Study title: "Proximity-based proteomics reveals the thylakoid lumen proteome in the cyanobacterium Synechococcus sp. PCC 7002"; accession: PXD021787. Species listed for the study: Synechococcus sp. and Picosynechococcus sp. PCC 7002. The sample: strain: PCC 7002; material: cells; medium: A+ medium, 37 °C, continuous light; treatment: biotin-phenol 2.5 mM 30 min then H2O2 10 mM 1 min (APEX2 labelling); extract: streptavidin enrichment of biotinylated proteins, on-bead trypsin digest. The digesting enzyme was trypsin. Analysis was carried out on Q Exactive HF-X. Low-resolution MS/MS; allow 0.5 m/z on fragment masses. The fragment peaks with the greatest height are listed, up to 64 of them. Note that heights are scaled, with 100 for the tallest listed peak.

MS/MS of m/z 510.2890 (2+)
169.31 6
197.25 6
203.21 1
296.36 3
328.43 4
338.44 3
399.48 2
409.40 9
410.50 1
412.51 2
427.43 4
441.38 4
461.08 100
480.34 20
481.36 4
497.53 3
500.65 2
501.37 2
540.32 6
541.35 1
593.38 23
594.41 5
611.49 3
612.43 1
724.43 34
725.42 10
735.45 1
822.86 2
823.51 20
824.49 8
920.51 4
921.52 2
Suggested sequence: VPVMLAAYR
Reliability: 0.99
Calculated mass: 1018.5634 Da; Share of listed intensity explained: 94%; Cleavages seen: 7 of 8; Precursor neutral mass: 1018.563 Da; Order not fixed by the main ion series: Y8-R9
Ions assigned: 461.08 y8++ | 724.43 y6 | 593.38 y5 | 480.34 y4 | 823.51 y7 | 725.42 y6 isotope | 409.40 y3 | 824.49 y7 isotope | 197.25 b2 | 540.32 b5 | 169.31 a2 | 594.41 y5 isotope | 481.36 y4 isotope | 920.51 y8 | 427.43 b4 | 296.36 b3 | 338.44 y2 | 611.49 b6 | 412.51 y7++ | 501.37 parent-H2O++ | 399.48 a4 | 921.52 y8 isotope | 541.35 b5 isotope | 410.50 y3 isotope | 612.43 b6 isotope